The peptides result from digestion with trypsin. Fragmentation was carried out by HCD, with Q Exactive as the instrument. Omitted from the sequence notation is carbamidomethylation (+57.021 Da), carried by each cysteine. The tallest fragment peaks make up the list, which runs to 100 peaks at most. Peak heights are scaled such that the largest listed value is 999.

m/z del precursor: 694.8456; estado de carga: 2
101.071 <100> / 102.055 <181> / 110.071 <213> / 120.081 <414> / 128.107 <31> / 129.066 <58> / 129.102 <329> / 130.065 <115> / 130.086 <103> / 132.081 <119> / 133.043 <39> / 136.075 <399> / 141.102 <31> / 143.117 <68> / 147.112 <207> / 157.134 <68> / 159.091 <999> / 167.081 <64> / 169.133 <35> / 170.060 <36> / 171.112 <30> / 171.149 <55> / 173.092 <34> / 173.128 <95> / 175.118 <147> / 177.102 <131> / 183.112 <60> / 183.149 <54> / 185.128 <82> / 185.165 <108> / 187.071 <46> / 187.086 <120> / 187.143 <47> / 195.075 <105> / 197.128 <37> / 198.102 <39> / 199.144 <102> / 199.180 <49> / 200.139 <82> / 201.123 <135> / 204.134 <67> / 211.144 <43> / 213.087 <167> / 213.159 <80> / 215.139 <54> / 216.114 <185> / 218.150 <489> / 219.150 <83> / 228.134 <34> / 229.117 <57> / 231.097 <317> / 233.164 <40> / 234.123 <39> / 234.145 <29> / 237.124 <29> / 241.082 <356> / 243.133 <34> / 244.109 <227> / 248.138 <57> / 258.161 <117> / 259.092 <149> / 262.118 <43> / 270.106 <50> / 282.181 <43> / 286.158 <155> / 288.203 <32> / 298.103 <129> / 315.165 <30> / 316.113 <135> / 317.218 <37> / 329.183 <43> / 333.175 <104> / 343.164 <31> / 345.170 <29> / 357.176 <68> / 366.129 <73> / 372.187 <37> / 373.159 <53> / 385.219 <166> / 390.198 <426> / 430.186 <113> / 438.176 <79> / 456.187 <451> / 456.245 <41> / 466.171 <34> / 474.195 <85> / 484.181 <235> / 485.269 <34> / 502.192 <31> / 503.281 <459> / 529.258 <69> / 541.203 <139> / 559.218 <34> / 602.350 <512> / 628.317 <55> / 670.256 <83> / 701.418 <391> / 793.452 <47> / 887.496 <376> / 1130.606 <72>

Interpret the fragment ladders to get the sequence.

The neutral mass of the precursor (m/z 694.8456, 2+) is 1387.677 Da.

y ions in order from the C-terminus, measured from water plus a proton (19.018):
y1 147.112: +128.094 = K
y2 218.150: +71.038 = A
y3 333.175: +115.025 = D
y4 390.198: +57.023 = G
y5 503.281: +113.083 = L/I
y6 602.350: +99.069 = V
y7 701.418: +99.068 = V
y8 887.496: +186.078 = W
y10 1130.606: +243.110 = a gap, perhaps D + K, or G + W
Last y ion to MH+: 258.08 = perhaps E + E

Start at 1.007 (a proton) and follow the b series from the N-terminus:
b2 259.092: +258.085 = perhaps E + E
b3 316.113: +57.021 = G
b4 502.192: +186.079 = W

Partial sequence: <258.085>GWWVVLGDAK. Read L as L or I.

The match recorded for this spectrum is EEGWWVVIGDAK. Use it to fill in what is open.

Gap 258.085 -> EE (258.085)
Total: 1387.677 Da calculated, 1387.677 Da from the precursor.

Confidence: 99%
Matched peaks: 159.091 Imm-W; 602.350 y6; 218.150 y2; 503.281 y5; 390.198 y4; 701.418 y7; 887.496 y8; 241.082 b2-H2O; 129.102 y1-H2O; 231.097 a2; 484.181 b4-H2O; 244.109 int GW; 147.112 y1; 216.114 int GW-CO; 102.055 a1; 259.092 b2; 316.113 b3; 201.123 y2-NH3; 298.103 b3-H2O; 430.186 int GWW; 185.165 int VI-CO; 333.175 y3; 130.086 y1-NH3; 199.144 int VV; 474.195 a4; 670.256 b5-H2O; 200.139 y2-H2O; 213.159 int VI; 1130.606 y10; 529.258 int GWWV; 143.117 int IG-CO; 357.176 int IGDA; 171.149 int VV-CO; 187.071 int EG; 372.187 y4-H2O; 485.269 y5-H2O; 502.192 b4; 315.165 y3-H2O; 171.112 int IG